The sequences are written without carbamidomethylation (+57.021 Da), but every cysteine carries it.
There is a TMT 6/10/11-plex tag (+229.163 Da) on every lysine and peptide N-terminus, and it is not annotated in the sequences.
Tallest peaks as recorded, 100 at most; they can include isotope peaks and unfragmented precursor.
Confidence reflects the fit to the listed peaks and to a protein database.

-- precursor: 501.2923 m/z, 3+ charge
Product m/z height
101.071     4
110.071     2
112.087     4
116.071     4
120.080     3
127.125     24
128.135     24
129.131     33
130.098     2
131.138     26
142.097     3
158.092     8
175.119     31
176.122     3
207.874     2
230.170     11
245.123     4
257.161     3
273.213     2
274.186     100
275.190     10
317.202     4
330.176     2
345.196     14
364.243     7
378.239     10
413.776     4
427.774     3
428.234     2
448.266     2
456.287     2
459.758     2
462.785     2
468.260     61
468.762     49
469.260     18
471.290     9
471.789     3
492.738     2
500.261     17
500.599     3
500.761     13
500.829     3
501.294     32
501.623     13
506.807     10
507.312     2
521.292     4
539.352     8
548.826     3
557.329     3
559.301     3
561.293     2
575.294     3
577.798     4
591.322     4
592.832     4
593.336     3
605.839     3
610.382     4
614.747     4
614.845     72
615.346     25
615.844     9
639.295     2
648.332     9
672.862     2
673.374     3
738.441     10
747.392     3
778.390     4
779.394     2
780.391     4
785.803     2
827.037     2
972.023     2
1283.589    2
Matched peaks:
101.071	immonium Q
112.087	immonium R-NH3
127.125	reporter ion
128.135	reporter ion
129.131	reporter ion
131.138	reporter ion
158.092	y1-NH3
175.119	y1
176.122	y1 isotope
230.170	cleaved tag
257.161	y2-NH3
274.186	y2
275.190	y2 isotope
378.239	b5++
427.774	b6++
471.290	b7++
471.789	b7++ isotope
501.294	precursor+++
501.623	precursor+++ isotope
506.807	b8++
507.312	b8++ isotope
539.352	b3-NH3
557.329	b9++
561.293	y5
605.839	b10-H2O++
610.382	b4-NH3
614.845	b10++
615.346	b10++ isotope
615.844	b10++ 2nd isotope
648.332	y6
738.441	b5-NH3
747.392	y7
Match: RLGAQVSATDVR (99%)
Molecular formula: C60[13C]4H113N20[15N]O20
Mass error: -1.6 ppm
Bond coverage: 7 of 11
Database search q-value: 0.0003
Neutral mass: 1500.855 Da
Stretches of unproven order: R1-Q5

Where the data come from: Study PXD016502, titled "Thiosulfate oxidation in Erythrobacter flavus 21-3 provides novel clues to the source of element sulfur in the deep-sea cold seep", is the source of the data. Sample origin: Qipengyuania flava. Enzyme: trypsin. Instrument: Q Exactive Plus (fragmentation by HCD).